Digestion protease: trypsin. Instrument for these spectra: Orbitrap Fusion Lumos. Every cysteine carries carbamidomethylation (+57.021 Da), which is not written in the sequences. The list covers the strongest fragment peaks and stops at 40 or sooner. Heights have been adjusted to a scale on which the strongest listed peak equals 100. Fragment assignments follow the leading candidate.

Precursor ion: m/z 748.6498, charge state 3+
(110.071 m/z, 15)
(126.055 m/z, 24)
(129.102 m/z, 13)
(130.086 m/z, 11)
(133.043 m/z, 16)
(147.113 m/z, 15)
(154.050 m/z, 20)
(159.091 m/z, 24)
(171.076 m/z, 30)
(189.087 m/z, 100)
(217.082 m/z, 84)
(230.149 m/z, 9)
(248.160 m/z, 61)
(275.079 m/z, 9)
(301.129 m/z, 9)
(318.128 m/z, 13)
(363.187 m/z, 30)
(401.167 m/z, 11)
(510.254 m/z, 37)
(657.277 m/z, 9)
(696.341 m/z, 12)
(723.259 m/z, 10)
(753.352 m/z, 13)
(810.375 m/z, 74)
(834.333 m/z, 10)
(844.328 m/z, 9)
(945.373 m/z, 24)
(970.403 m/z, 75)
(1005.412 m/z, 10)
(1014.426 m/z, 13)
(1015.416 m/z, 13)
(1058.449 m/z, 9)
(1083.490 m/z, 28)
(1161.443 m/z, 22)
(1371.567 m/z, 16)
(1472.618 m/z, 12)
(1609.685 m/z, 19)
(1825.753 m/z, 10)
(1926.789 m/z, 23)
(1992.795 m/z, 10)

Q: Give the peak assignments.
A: 147.113 y1 | 248.160 y2 | 363.187 y3 | 510.254 y4 | 696.341 y5 | 753.352 y6 | 810.375 y7 | 970.403 y8 | 1083.490 y9 | 1371.567 y11 | 1472.618 y12 | 1609.685 y13 | 1825.753 y15 | 1926.789 y16 | 1014.426 y17(2+) | 217.082 b2 | 318.128 b3 | 1161.443 b10 | 129.102 y1-H2O | 130.086 y1-NH3 | 230.149 y2-H2O | 1005.412 y17-H2O(2+) | 401.167 b4-H2O | 189.087 a2 | 275.079 internal-CGG | 301.129 internal-GGW | 110.071 imm(H) | 133.043 imm(C(cam)) | 159.091 imm(W)

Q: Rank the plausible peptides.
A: SETTSEHTCQLCGGWFDTK
Certainty: 0.99
Also possible: none in contention